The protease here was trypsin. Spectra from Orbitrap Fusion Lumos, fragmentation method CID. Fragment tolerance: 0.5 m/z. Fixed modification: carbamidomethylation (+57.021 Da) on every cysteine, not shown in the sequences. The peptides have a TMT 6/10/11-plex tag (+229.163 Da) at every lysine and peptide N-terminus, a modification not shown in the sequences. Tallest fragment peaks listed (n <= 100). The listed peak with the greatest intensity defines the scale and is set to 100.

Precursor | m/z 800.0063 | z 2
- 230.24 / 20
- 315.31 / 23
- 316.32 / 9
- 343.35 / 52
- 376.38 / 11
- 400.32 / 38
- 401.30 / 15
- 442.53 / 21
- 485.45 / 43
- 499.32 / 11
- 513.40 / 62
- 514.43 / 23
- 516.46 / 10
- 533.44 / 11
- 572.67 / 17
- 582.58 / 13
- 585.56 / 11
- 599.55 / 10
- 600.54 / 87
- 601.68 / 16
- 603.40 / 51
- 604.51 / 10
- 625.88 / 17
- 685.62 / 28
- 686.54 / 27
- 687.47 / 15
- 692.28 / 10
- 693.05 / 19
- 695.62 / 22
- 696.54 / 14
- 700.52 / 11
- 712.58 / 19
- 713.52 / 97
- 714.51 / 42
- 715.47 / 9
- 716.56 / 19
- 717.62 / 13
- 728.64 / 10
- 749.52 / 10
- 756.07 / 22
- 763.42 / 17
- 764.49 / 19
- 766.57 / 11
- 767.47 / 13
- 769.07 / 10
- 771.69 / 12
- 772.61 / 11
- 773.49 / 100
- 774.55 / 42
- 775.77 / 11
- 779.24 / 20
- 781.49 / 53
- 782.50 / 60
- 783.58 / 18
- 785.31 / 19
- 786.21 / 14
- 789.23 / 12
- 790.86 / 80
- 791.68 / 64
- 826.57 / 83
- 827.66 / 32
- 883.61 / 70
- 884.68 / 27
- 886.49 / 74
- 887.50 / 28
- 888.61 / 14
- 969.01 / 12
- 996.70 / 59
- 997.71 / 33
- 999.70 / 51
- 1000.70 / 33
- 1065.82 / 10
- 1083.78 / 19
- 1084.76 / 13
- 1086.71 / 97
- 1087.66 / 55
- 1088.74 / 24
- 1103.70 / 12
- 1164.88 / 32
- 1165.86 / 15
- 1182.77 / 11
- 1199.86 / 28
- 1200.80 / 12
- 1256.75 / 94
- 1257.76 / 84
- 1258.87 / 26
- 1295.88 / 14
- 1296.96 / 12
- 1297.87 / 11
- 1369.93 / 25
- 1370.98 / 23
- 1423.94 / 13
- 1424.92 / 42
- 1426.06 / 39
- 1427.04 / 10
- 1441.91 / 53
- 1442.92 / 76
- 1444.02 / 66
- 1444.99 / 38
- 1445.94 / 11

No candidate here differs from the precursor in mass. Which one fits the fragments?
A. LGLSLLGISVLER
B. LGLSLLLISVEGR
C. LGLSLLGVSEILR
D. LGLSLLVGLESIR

A. Matched b and y ions by option: 21 for A, 13 for B, 16 for C and 13 for D.

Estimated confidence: secure, 99%
Fragment annotation:
mz,ion
315.31,a1
343.35,b1
400.32,b2
485.45,a3
499.32,y4-NH3
513.40,b3
514.43,b3 isotope
516.46,y4
600.54,y11++ or b4
603.40,y5
604.51,y5 isotope
685.62,a5
713.52,b5
714.51,b5 isotope
716.56,y6
773.49,y7
774.55,y7 isotope
790.86,precursor-H2O++
826.57,b6
827.66,b6 isotope
883.61,b7
884.68,b7 isotope
886.49,y8
887.50,y8 isotope
996.70,b8
997.71,b8 isotope
999.70,y9
1000.70,y9 isotope
1065.82,b9-H2O
1083.78,b9
1084.76,b9 isotope
1086.71,y10
1087.66,y10 isotope
1182.77,b10
1199.86,y11
1200.80,y11 isotope
1256.75,y12
1257.76,y12 isotope
1295.88,b11
1296.96,b11 isotope
1424.92,b12
1426.06,b12 isotope